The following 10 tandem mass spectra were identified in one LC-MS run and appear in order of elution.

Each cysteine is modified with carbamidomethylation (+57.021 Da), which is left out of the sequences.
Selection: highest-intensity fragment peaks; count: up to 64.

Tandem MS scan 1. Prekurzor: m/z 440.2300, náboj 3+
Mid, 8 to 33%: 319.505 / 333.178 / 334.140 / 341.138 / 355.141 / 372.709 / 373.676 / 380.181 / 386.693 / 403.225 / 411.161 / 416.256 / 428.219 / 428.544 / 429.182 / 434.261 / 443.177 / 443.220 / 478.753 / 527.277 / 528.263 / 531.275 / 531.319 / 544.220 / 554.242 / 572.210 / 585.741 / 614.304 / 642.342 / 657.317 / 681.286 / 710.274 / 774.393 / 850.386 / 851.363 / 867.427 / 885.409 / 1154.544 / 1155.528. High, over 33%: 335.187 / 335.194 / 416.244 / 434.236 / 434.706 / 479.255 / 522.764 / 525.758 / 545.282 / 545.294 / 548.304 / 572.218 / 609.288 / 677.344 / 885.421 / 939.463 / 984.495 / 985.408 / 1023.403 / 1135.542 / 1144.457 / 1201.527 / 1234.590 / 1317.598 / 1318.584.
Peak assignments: 335.194 = y3 +TSK, 434.261 = y4 +V, 548.304 = y5 +N, 677.344 = y6 +E, 774.393 = y7 +P, 416.244 = b3 +MRK, 545.282 = b4 +E, 642.342 = b5 +P, 885.421 = b7 +EN, 443.220 = b7^2, 984.495 = b8 +V, 416.256 = y4-18, 531.275 = y5-17, 527.277 = b4-18, 528.263 = b4-17, 867.427 = b7-18, 434.706 = b7-17^2, 1154.544 = b10-18, 1155.528 = b10-17, 434.236 = precursor-18^3
Suggested sequence: MRKEPENVTSK
Estimated probability: 99%
Modified residues: none; Calculated mass: 1317.6711 Da; Share of listed intensity explained: 36%; Organism: Chryseobacterium nematophagum

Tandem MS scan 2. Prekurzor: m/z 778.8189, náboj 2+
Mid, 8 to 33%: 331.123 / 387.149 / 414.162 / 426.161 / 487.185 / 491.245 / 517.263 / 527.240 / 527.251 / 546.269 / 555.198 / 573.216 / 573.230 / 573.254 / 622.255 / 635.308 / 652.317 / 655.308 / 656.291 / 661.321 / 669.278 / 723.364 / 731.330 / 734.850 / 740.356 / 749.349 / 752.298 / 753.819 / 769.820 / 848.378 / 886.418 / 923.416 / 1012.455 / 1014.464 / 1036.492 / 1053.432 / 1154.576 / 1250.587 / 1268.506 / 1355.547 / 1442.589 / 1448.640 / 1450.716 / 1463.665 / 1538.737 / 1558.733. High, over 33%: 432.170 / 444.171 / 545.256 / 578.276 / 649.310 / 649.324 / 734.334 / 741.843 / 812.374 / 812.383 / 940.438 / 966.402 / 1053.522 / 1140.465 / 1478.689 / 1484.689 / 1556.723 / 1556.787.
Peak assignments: 622.255 = y5, 966.402 = y8 +WGT, 1053.432 = y9 +S, 1140.465 = y10 +S, 1268.506 = y11 +Q, 1355.547 = y12 +S, 1442.589 = y13 +S, 669.278 = y12-18^2, 487.185 = b5-17, 573.230 = b6-18, 769.820 = precursor-18^2
Suggested sequence: NSSQSSWGTNDDMK
Estimated probability: 90%
Modified residues: none; Calculated mass: 1555.6209 Da; Share of listed intensity explained: 14%

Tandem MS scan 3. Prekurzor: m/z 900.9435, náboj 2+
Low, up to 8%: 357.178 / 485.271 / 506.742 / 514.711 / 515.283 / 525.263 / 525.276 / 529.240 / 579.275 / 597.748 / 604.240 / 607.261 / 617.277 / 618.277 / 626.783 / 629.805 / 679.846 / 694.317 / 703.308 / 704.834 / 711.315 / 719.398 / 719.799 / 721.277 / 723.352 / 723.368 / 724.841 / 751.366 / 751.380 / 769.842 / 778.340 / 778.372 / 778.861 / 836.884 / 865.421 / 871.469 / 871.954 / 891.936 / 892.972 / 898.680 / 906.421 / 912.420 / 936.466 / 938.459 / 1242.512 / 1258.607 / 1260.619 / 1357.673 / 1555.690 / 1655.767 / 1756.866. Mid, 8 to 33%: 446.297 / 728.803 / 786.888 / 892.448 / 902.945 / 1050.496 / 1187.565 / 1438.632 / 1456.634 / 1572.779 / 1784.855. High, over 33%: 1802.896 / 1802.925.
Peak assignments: 446.297 = y4, 936.466 = y8, 1050.496 = y9 +N, 1187.565 = y10 +H, 1258.607 = y11 +A, 629.805 = y11^2, 1357.673 = y12 +V, 1572.779 = y14 +QS, 786.888 = y14^2, 357.178 = b3 +IDQ, 751.366 = b7, 865.421 = b8 +N, 1242.512 = b11 +GCC, 1456.634 = b13 +LT, 1555.690 = b14 +V, 778.372 = y14-17^2, 525.263 = b5-18, 1438.632 = b13-18, 769.842 = b14-17^2, 891.936 = precursor-18^2
Suggested sequence: IDQSVAHNGCCLTVVK
Estimated probability: 99%
Modified residues: only the fixed ones; Calculated mass: 1799.8658 Da; Share of listed intensity explained: 34%

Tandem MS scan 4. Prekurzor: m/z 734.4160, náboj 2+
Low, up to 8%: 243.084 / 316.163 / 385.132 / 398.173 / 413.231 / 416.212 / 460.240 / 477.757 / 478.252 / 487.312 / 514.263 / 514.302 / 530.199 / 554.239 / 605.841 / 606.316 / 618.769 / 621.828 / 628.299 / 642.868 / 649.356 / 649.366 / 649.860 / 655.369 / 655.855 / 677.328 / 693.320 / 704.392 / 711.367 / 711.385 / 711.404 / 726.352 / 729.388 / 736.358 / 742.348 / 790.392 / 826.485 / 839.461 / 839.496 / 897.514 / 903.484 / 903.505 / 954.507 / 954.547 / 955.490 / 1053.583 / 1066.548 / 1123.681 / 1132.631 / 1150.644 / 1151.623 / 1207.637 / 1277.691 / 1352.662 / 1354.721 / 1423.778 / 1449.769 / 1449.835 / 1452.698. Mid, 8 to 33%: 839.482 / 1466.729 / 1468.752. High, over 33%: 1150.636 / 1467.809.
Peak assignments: 413.231 = y3 +THR, 711.385 = y6 +GQI, 839.482 = y7 +K, 954.507 = y8 +D, 477.757 = y8^2, 1053.583 = y9 +V, 1150.636 = y10 +P, 649.356 = y11^2 +F, 1354.721 = y12 +G, 514.302 = b5, 1132.631 = y10-18, 1467.809 = precursor, 649.860 = y11^2 M+1
Suggested sequence: LGFPVDKGQITHR
Estimated probability: 99%
Modified residues: none; Calculated mass: 1466.7994 Da; Share of listed intensity explained: 60%

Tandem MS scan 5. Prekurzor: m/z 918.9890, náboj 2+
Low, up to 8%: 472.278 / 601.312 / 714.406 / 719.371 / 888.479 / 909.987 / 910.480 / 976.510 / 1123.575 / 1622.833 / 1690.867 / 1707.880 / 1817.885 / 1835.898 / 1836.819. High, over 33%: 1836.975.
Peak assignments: 719.371 = y6, 976.510 = y9 +SGI, 1123.575 = y10 +F, 1622.833 = y14, 472.278 = b4, 714.406 = b6 +EI, 1690.867 = b15, 909.987 = precursor-18^2, 910.480 = precursor-17^2, 1836.975 = precursor
Suggested sequence: LTKEEIFSGIKNNSEK
Estimated probability: 90%
Modified residues: none; Calculated mass: 1835.9629 Da; Share of listed intensity explained: 92%

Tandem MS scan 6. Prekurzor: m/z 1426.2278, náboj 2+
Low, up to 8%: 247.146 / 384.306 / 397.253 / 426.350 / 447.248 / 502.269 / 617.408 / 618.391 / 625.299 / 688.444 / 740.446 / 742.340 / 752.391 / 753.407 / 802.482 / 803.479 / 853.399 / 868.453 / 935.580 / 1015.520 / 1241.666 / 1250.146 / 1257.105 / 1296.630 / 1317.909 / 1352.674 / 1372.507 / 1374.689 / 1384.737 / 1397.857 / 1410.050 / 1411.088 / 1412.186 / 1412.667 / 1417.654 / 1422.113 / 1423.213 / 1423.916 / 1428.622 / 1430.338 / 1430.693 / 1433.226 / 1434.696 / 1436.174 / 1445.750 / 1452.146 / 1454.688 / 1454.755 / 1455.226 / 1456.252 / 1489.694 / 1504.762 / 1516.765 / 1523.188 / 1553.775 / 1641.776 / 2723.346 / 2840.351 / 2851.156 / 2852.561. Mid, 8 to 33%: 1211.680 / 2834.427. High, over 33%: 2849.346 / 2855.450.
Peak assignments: 397.253 = y3 +HIK, 752.391 = y7, 2723.346 = y24, 617.408 = b5, 688.444 = b6 +A, 802.482 = b7 +N, 1211.680 = b10 +YFV, 1296.630 = b23^2, 803.479 = b7 M+1
Suggested sequence: KLVIYANYFVPQGQFTDDSGNPHIK
Estimated probability: 90%
Modified residues: none; Calculated mass: 2850.4341 Da; Share of listed intensity explained: 11%; Organism: Chryseobacterium nematophagum

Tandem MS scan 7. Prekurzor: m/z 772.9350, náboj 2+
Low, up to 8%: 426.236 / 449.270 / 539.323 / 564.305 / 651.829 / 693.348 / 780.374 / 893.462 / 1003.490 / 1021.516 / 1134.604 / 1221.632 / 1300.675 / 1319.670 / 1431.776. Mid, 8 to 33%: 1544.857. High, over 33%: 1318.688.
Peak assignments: 1021.516 = y9, 1134.604 = y10 +L, 1221.632 = y11 +S, 1318.688 = y12 +P, 1431.776 = y13 +L, 1300.675 = y12-18, 1544.857 = precursor
Suggested sequence: ILPSLLGYAEINNK
Estimated probability: 90%
Modified residues: none; Calculated mass: 1543.8610 Da; Share of listed intensity explained: 87%; Organism: Chryseobacterium nematophagum

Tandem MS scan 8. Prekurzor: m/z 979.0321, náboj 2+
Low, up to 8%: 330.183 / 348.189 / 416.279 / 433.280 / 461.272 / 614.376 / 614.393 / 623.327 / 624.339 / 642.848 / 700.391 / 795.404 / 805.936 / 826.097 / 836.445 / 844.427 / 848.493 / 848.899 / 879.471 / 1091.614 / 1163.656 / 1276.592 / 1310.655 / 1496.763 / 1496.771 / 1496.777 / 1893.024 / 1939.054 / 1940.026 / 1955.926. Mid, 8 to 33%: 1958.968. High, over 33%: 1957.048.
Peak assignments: 614.393 = y5, 848.493 = y7 +SF, 1091.614 = y10 +SGV, 1496.777 = y14, 348.189 = b3 +LSF, 461.272 = b4 +I, 624.339 = b5 +Y, 795.404 = b7 +GN, 330.183 = b3-18, 433.280 = a4, 1957.048 = precursor
Suggested sequence: LSFIYGNASGVSFPEKLK
Estimated probability: 90%
Modified residues: none; Calculated mass: 1956.0357 Da; Share of listed intensity explained: 63%

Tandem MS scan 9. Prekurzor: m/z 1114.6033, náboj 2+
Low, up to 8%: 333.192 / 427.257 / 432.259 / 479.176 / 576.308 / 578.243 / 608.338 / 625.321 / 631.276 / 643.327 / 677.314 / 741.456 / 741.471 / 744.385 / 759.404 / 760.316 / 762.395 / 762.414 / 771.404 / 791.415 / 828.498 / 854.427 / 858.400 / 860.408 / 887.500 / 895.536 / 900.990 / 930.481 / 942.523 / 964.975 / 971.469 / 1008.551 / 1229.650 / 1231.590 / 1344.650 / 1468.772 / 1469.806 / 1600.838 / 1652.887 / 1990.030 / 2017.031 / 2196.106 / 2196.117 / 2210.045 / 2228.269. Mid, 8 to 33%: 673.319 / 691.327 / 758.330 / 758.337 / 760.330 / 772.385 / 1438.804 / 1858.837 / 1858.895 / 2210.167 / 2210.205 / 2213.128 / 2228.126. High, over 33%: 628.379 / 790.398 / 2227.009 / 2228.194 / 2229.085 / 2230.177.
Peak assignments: 333.192 = y3 +TGR, 432.259 = y4 +V, 628.379 = y6 +PV, 741.456 = y7 +I, 828.498 = y8 +S, 942.523 = y9 +N, 1438.804 = y14, 1652.887 = y16 +DV, 576.308 = b5, 691.327 = b6 +D, 790.398 = b7 +V, 1600.838 = b15, 673.319 = b6-18, 772.385 = b7-18, 2228.194 = precursor, 479.176 = internal SEFD
Suggested sequence: LVSEFDVPLNTANSIPVVTGR
Estimated probability: 90%
Modified residues: none; Calculated mass: 2227.1848 Da; Share of listed intensity explained: 39%

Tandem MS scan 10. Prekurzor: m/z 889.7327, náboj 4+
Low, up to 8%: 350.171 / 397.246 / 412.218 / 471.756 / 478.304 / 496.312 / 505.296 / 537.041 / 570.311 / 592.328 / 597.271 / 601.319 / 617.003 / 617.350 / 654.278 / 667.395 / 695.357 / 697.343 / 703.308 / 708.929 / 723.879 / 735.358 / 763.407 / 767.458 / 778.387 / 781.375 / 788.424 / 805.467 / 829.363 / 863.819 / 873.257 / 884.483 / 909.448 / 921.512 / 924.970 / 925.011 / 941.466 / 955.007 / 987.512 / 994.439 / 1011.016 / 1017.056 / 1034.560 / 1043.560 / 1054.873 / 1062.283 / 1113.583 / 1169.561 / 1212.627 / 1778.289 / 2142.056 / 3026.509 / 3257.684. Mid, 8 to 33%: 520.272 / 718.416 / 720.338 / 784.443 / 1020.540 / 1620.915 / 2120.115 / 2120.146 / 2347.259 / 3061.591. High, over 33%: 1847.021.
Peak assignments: 784.443 = y6, 921.512 = y7 +H, 667.395 = y11^2, 767.458 = y13^2 +VT, 1620.915 = y14 +S, 1847.021 = y16 +PE, 1017.056 = y17^2 +W, 2120.115 = y18 +S, 2347.259 = y20 +NL, 397.246 = b4, 496.312 = b5 +V, 478.304 = b5-18
Suggested sequence: ISVPVPNNTTSVNLSWPESVTSLIVHPHVYLR
Estimated probability: 90%
Modified residues: none; Calculated mass: 3554.8886 Da; Share of listed intensity explained: 41%; Organism: Chryseobacterium nematophagum

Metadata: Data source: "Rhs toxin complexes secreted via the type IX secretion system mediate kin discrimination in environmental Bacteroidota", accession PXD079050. Sample species: Chryseobacterium nematophagum. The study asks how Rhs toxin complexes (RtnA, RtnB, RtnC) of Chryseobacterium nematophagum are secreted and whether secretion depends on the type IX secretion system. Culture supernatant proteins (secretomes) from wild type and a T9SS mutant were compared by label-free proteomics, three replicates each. Recorded for this sample: material: culture supernatant (secreted proteins); genotype: wild type; time: overnight culture; extract: TCA precipitation. Digestion: trypsin. Data acquired on timsTOF HT.